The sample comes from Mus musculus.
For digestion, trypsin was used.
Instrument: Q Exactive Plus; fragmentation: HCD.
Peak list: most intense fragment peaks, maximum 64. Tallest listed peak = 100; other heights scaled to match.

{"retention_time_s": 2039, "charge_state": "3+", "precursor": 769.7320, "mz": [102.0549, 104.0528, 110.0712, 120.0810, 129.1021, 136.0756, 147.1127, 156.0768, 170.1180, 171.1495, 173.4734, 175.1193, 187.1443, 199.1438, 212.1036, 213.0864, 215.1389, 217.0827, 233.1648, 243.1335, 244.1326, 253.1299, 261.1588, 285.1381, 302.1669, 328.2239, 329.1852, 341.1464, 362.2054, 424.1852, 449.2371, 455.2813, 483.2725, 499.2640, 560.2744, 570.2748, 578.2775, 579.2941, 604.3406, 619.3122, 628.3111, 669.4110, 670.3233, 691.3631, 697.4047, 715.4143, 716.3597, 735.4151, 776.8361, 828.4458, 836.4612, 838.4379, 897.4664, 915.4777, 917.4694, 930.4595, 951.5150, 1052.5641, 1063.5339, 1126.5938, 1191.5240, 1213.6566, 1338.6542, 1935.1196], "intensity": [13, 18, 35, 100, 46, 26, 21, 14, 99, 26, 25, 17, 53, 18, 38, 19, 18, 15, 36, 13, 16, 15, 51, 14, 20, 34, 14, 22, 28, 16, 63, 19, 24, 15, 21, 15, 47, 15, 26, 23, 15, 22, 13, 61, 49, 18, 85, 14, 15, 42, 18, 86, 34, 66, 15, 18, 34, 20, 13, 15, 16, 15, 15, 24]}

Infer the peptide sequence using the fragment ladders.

The neutral mass calculated from the precursor m/z 769.7320 and charge 3+ is 2306.174 Da.

y series, read from the C-terminus, beginning at water plus a proton (19.018):
y1 147.1127: +128.0949 = K
y2 261.1588: +114.0461 = N
y3 362.2054: +101.0466 = T
y4 449.2371: +87.0317 = S
y5 578.2775: +129.0404 = E
y6 691.3631: +113.0856 = L/I
y7 838.4379: +147.0748 = F
y8 951.5150: +113.0771 = L/I
y9 1052.5641: +101.0491 = T
Going from the last y ion to the whole peptide (MH+): 1254.62 = a gap (residues unknown)

b series | from N-terminus | start H+ (1.007):
b2 199.1438: +198.1365 = maybe V + V
b4 483.2725: +284.1287 = a gap, perhaps F + H
b(n) 697.4047: +214.1322 = a gap, perhaps L/I + T
b(n) 828.4458: +131.0411 = M
b(n) 915.4777: +87.0319 = S

The complement of y 1052.5641 lies 340.15 from b 915.4777: a gap (residues unknown)

Sequence with mass gaps: <gap 198.1365><gap 284.1287><gap 214.1322>MS<gap 340.15>TLFLESTNK. Each L may be isoleucine.

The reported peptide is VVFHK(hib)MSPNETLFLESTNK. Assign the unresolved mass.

The gap of 198.1365 is VV, calculated 198.137.
The gap of 284.1287 is FH, calculated 284.127.
The gap of 214.1322 is K(hib), calculated 214.132.
The gap of 340.15 is PNE, calculated 340.138.
The whole peptide comes to 2306.162 Da, against 2306.174 measured.

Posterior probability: 90%
Fragment annotation: E immonium 102.0549 | M immonium 104.0528 | H immonium 110.0712 | F immonium 120.0810 | y1-H2O+ 129.1021 | y1+ 147.1127 | a2+ 171.1495 | int TL-CO 187.1443 | b2+ 199.1438 | int PN 212.1036 | int TL 215.1389 | int ES 217.0827 | int LE 243.1335 | y2-NH3+ 244.1326 | y2+ 261.1588 | int PNE 341.1464 | y3+ 362.2054 | y4+ 449.2371 | b4+ 483.2725 | int FHK(hib) 499.2640 | y5-H2O+ 560.2744 | int HK(hib)MS 570.2748 | y5+ 578.2775 | b10-H2O++ 619.3122 | b10++ 628.3111 | a5+ 669.4110 | b11-NH3++ 670.3233 | y6+ 691.3631 | b5+ 697.4047 | b6+ 828.4458 | y7+ 838.4379 | b7-H2O+ 897.4664 | b7+ 915.4777 | y8+ 951.5150 | y9+ 1052.5641 | b11-H2O+ 1338.6542